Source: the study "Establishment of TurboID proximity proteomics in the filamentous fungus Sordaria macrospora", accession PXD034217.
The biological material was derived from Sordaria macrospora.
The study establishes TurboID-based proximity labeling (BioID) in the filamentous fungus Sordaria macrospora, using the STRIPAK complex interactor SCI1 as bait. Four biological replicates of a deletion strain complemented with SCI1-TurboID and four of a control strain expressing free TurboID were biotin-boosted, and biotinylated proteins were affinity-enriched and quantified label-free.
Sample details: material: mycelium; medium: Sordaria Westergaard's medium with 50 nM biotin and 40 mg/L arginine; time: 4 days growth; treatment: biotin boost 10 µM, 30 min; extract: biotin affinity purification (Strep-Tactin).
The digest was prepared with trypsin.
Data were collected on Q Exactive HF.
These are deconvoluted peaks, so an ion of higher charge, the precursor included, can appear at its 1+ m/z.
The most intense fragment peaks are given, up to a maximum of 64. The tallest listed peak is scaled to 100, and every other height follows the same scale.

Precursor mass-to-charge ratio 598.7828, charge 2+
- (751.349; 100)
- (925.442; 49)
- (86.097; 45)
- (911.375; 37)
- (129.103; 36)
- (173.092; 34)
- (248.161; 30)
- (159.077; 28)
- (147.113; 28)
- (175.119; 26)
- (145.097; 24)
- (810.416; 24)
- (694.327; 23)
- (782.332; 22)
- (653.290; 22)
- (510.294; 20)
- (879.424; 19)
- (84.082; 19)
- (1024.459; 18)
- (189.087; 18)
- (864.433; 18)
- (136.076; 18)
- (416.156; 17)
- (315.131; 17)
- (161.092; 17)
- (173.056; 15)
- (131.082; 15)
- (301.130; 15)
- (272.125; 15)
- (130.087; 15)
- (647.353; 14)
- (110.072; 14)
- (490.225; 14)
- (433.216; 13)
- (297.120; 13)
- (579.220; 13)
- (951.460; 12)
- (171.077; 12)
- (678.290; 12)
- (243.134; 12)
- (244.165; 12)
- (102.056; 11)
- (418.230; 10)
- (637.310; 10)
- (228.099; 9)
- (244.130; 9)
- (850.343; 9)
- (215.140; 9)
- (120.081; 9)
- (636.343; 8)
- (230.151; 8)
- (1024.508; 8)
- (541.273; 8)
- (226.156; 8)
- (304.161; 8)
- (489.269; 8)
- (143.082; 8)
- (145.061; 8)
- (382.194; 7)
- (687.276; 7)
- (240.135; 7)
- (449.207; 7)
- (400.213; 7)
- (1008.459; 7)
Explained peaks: 84.08 imm(K-NH3), 110.07 imm(H), 129.10 y(1)-H2O, 130.09 y(1)-NH3, 136.08 imm(Y), 145.06 a(2), 147.11 y(1), 173.06 b(2), 230.15 y(2)-H2O, 244.13 a(3), 248.16 y(2), 272.13 b(3), 416.16 DYH internal, 510.29 y(4), 541.27 y(9)²⁺, 579.22 DYHY internal, 647.35 y(5), 687.28 b(6), 810.42 y(6), 850.34 b(7), 925.44 y(7), 1024.51 y(8)
Interpretation: DGVDYHYVTK (confident, 99%)
PTMs: none
Formula: C54H77N13O18
Calculated mass: 1195.5510 Da
Precursor mass error: +0.1 ppm
Intensity explained: 34%
Bond coverage: 9 of 9
Taxon: Sordaria macrospora